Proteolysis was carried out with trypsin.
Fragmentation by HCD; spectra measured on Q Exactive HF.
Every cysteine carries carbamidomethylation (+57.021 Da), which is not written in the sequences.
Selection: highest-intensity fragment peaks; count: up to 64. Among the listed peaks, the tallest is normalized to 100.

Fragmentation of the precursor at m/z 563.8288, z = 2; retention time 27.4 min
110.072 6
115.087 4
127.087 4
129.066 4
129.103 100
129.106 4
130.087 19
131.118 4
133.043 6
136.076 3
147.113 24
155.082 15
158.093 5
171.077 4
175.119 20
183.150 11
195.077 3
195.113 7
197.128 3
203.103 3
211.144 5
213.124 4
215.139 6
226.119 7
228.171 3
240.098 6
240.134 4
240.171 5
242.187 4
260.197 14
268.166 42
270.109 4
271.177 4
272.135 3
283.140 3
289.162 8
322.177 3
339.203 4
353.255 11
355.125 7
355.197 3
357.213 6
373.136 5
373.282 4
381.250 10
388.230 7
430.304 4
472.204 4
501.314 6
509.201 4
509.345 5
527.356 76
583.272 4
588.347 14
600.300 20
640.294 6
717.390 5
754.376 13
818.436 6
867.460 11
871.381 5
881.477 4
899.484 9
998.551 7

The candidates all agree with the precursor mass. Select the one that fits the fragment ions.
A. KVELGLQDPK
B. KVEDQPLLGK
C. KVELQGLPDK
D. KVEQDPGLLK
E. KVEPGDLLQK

D, that is, KVEQDPGLLK. Series b and y, matched ions: 5 for A, 8 for B, 5 for C, 12 for D and 5 for E.

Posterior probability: 99%
Marked peaks: {"147.11": "y1 +K", "260.20": "y2 +L", "373.28": "y3 +L", "430.30": "y4 +G", "527.36": "y5 +P", "899.48": "y8 +EQD", "998.55": "y9 +V", "228.17": "b2 +KV", "357.21": "b3 +E", "600.30": "b5 +QD", "754.38": "b7 +PG", "867.46": "b8 +L", "129.10": "y1-H2O", "130.09": "y1-NH3", "242.19": "y2-H2O", "881.48": "y8-H2O", "211.14": "b2-NH3", "339.20": "b3-H2O", "583.27": "b5-NH3", "268.17": "internal PGL", "270.11": "internal DPG", "355.13": "internal EQD-H2O", "373.14": "internal EQD", "381.25": "internal PGLL", "472.20": "internal VEQD"}